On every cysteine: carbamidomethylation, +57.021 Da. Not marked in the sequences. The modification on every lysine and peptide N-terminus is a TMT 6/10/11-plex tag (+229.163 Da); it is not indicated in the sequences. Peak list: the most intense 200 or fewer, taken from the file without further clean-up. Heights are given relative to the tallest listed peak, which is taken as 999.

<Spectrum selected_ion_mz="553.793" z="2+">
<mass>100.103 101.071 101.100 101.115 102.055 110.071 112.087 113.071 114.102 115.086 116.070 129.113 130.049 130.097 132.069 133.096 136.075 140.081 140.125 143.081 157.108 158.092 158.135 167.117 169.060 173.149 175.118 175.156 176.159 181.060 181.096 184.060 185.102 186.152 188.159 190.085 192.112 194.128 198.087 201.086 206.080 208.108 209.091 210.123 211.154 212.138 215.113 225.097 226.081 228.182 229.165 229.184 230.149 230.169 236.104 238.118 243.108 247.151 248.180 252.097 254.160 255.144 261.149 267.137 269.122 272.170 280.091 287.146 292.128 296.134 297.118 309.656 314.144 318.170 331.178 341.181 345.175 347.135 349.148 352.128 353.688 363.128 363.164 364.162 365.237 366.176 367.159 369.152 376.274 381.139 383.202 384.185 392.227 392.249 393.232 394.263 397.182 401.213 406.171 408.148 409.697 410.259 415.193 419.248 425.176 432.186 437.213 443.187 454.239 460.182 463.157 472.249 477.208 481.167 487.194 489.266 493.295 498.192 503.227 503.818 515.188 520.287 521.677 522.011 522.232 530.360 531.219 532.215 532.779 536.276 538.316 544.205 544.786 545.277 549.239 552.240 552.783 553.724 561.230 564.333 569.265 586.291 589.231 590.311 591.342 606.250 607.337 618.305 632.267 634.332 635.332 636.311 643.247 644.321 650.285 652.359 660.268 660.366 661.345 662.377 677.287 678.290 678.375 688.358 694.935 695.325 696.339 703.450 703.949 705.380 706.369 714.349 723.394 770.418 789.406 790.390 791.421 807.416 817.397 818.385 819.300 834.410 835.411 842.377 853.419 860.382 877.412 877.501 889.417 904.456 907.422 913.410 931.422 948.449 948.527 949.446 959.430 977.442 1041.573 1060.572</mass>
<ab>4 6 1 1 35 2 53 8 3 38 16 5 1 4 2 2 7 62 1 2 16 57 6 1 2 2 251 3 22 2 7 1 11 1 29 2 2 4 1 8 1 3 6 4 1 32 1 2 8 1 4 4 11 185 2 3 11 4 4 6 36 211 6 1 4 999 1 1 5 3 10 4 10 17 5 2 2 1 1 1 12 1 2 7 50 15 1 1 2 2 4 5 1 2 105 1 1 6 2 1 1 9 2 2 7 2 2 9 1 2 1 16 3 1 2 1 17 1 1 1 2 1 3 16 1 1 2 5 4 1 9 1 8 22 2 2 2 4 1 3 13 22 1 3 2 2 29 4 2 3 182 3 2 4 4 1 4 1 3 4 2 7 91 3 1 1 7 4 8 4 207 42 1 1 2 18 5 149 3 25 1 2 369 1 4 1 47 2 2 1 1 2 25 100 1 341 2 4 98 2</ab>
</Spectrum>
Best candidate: YQNAEPR (very high)
Theoretical neutral mass: 1105.5719 Da; Matched intensity: 72%; From protein: AMP deaminase (NEMVEDRAFT_v1g188407, A7SD62); Measured neutral mass: 1105.571 Da
Fragment assignments: immonium Q 101.071, immonium E 102.055, immonium R-17 112.087, immonium R 129.113, immonium Y 136.075, y1-18 157.108, y1-17 158.092, y1 175.118, int AE 201.086, int QN-28 215.113, whole tag 230.169, int QN 243.108, y2-18 254.160, y2-17 255.144, y2 272.170, int QNA 314.144, a1 365.237, y3-18 383.202, y3-17 384.185, b1 393.232, y3 401.213, int QNAE 443.187, y4-18 454.239, y4 472.249, a2 493.295, precursor-18(2+) 544.786, precursor-17(2+) 545.277, y5-17 569.265, y5 586.291, a3 607.337, b3-17 618.305, b3 635.332, a4 678.375, b4-18 688.358, y6-18 696.339, b4 706.369, y6 714.349, a5 807.416, b5-18 817.397, b5-17 818.385, b5 835.411

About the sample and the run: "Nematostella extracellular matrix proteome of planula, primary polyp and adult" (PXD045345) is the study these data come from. The sample was sourced from Nematostella vectensis. Sample details: material: decellularized mesoglea (extracellular matrix). For digestion, trypsin was used. Data were collected on Q Exactive.